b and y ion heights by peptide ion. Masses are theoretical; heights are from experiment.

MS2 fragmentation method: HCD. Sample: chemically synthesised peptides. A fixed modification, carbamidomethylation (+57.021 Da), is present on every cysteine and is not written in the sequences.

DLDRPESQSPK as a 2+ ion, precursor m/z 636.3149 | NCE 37
147.113/27 "y1"
229.118/11 "b2"
244.166/100 "y2"
331.198/22 "y3"
344.145/4 "b3"
363.674/1 "b6(2+)"
386.695/2 "y7(2+)"
407.190/1 "b7(2+)"
459.256/1 "y4"
464.746/17 "y8(2+)"
471.220/1 "b8(2+)"
500.246/19 "b4"
514.736/2 "b9(2+)"
522.259/2 "y9(2+)"
546.288/6 "y5"
578.801/16 "y10(2+)"
597.299/2 "b5"
675.331/1 "y6"
726.342/18 "b6"
772.384/13 "y7"
813.374/15 "b7"
928.485/1 "y8"
941.432/27 "b8"
1028.464/44 "b9"
1043.512/3 "y9"
1125.517/1 "b10"

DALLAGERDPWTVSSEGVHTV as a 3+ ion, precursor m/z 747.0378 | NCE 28
110.071/10 "Imm-H"
118.086/2 "y1"
187.071/35 "b2"
219.134/4 "y2"
300.155/100 "b3"
356.193/39 "y3"
413.239/27 "b4"
455.261/2 "y4"
457.733/2 "y9(2+)"
484.277/13 "b5"
512.283/20 "y5"
519.764/4 "b10(2+)"
612.804/4 "b11(2+)"
641.325/14 "y6"
649.822/3 "y12(2+)"
663.328/11 "b12(2+)"
728.357/25 "y7"
785.386/6 "y14(2+)"
815.389/62 "y8"
826.442/6 "b8"
849.908/6 "y15(2+)"
878.418/62 "y16(2+)"
913.937/93 "y17(2+)"
914.458/90 "y9"
941.469/21 "b9"
942.460/7 "b18(2+)"
970.479/47 "y18(2+)"
1015.505/18 "y10"
1027.021/5 "y19(2+)"
1038.521/7 "b10"
1224.601/7 "b11"
1298.638/4 "y12"
1325.648/4 "b12"

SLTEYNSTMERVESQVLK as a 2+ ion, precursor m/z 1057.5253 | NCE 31
147.113/52 "y1"
201.123/49 "b2"
260.197/100 "y2"
302.171/46 "b3"
359.265/40 "y3"
431.214/26 "b4"
574.356/42 "y5"
594.277/6 "b5"
703.398/7 "y6"
708.320/7 "b6"
814.367/8 "b14(2+)"
842.422/43 "y14(2+)"
878.396/20 "b15(2+)"
906.943/9 "y15(2+)"
957.467/21 "y16(2+)"
1319.699/10 "y11"
1406.731/9 "y12"
1520.774/10 "y13"

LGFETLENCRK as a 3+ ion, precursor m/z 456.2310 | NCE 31
147.113/14 "y1"
171.113/14 "b2"
303.214/2 "y2"
410.211/7 "y6(2+)"
460.735/31 "y7(2+)"
463.245/4 "y3"
525.256/30 "y8(2+)"
577.287/16 "y4"
598.790/33 "y9(2+)"
627.301/100 "y10(2+)"
706.330/22 "y5"
819.414/17 "y6"
920.462/20 "y7"
1049.504/8 "y8"

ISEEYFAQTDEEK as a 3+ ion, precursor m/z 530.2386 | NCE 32
147.113/100 "y1"
201.123/99 "b2"
203.103/38 "y3(2+)"
276.155/49 "y2"
311.140/34 "y5(2+)"
330.166/20 "b3"
405.198/34 "y3"
459.209/40 "b4"
520.225/31 "y4"
621.273/59 "y5"
622.272/49 "b5"
749.331/35 "y6"
769.340/22 "b6"
820.368/49 "y7"

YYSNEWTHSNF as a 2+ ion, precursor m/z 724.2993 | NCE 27
166.086/13 "y1"
280.129/2 "y2"
327.134/39 "b2"
367.161/3 "y3"
414.166/11 "b3"
504.220/26 "y4"
605.268/25 "y5"
641.760/4 "b10(2+)"
642.768/5 "y10(2+)"
657.251/6 "b5"
791.347/26 "y6"
843.331/3 "b6"
920.390/12 "y7"
1034.433/19 "y8"
1081.437/3 "b8"
1121.465/100 "y9"
1168.469/3 "b9"
1282.512/2 "b10"
1284.528/15 "y10"

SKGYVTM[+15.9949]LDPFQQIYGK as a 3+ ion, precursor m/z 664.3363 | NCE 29
147.113/5 "y1"
204.134/19 "y2"
216.134/11 "b2"
273.156/2 "b3"
318.671/1 "b6(2+)"
367.198/25 "y3"
392.189/9 "b7(2+)"
436.219/9 "b4"
442.237/2 "y7(2+)"
448.731/2 "b8(2+)"
480.282/10 "y4"
490.764/71 "y8(2+)"
506.244/7 "b9(2+)"
535.287/20 "b5"
548.277/4 "y9(2+)"
554.771/1 "b10(2+)"
608.340/16 "y5"
628.305/2 "b11(2+)"
636.335/12 "b6"
678.337/1 "y11(2+)"
692.334/2 "b12(2+)"
736.399/27 "y6"
756.364/4 "b13(2+)"
778.395/3 "y13(2+)"
783.371/25 "b7"
812.906/1 "b14(2+)"
883.467/17 "y7"
894.437/2 "b15(2+)"
896.455/7 "b8"
980.520/100 "y8"
1011.482/32 "b9"
1095.547/11 "y9"
1108.534/1 "b10"
1208.631/5 "y10"
1255.603/2 "b11"

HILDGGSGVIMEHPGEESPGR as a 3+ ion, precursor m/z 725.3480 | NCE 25
175.119/2 "y1"
251.150/38 "b2"
414.696/3 "y8(2+)"
416.225/2 "y4"
475.259/2 "b10(2+)"
479.261/3 "b4"
483.225/3 "y9(2+)"
613.267/2 "y11(2+)"
673.830/11 "b13(2+)"
719.343/38 "y13(2+)"
815.388/2 "b16(2+)"
828.385/26 "y8"
836.426/3 "b9"
848.391/13 "y17(2+)"
879.909/2 "b17(2+)"
905.905/18 "y18(2+)"
923.425/2 "b18(2+)"
962.447/100 "y19(2+)"
965.444/4 "y9"
1018.989/11 "y20(2+)"
1209.593/5 "b12"

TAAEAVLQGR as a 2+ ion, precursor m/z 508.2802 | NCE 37
173.092/100 "b2"
175.119/32 "y1"
232.140/14 "y2"
244.129/24 "b3"
360.199/21 "y3"
373.172/6 "b4"
444.209/6 "b5"
473.283/58 "y4"
572.352/51 "y5"
643.389/99 "y6"
772.431/60 "y7"
843.468/99 "y8"
914.505/10 "y9"